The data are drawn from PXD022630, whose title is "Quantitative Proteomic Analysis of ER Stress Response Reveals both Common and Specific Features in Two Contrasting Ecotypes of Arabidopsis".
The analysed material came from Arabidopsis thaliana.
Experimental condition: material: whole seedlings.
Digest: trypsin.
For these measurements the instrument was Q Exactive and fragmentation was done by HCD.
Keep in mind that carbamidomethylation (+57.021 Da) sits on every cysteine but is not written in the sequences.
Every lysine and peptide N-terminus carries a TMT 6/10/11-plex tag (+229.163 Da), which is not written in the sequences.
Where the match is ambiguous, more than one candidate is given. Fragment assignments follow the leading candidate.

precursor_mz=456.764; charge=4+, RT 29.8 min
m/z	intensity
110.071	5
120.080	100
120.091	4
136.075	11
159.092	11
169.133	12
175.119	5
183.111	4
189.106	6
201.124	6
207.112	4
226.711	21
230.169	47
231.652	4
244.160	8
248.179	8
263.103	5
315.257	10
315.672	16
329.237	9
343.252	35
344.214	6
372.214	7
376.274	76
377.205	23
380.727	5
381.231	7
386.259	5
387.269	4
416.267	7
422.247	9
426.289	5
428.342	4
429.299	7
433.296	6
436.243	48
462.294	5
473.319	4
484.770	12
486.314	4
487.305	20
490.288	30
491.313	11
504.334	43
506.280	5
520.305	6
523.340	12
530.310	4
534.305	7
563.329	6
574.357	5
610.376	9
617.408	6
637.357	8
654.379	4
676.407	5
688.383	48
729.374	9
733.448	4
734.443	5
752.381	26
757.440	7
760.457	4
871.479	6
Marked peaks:
376.274	y1
523.340	y2
610.376	y3
757.440	y4
315.672	b3²⁺
372.214	b4²⁺
871.479	b5
436.243	b5²⁺
484.770	b6²⁺
534.305	b7²⁺
120.080	F immonium
230.169	intact tag
Leading candidate: REDLQPVFSFK
Assignment confidence: almost certain
Molecular formula: C79[13C]8H136N18[15N]2O22
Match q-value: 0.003
Precursor neutral mass: 1823.027 Da